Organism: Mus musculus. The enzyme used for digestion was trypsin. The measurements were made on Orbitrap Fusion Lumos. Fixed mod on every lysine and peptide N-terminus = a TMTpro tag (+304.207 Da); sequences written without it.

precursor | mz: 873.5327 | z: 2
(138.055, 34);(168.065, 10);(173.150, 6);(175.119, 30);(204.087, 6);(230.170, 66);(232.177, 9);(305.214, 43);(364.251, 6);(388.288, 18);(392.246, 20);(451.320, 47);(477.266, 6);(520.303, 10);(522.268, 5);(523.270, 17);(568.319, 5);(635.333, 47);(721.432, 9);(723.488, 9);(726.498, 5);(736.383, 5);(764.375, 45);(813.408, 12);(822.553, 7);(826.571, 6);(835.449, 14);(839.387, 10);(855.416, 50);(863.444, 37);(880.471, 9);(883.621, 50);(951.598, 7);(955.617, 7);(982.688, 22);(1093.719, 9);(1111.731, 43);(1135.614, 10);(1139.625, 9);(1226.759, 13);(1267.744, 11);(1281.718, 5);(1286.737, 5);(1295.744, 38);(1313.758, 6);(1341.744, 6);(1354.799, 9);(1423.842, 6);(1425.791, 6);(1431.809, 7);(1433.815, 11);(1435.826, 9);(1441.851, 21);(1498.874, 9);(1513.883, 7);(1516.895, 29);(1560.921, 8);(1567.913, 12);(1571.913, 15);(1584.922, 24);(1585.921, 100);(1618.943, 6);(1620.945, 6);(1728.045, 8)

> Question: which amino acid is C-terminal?
K = lysine.

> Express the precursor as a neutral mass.
Evaluating 2 × (m/z − 1.00728) gives 1745.051 Da.

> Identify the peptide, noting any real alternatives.
1. SQDEVKK (secure)

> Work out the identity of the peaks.
y1 +K = 451.320, y2 +K = 883.621, y3 +V = 982.688, y4 +E = 1111.731, y5 +D = 1226.759, b1 +S = 392.246, b2 +Q = 520.303, b3 +D = 635.333, b4 +E = 764.375, b5 +V = 863.444, b6 +K = 1295.744, y4-H2O = 1093.719, a1 = 364.251, a4 = 736.383, a5 = 835.449, a6 = 1267.744, intact tag = 305.214

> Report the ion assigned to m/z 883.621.
m/z 883.621, ion y2, the last 2 residues (KK), charge 1+.

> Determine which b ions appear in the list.
b1, b2, b3, b4, b5 and b6.

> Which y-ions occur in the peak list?
y1, y2, y3, y4 and y5.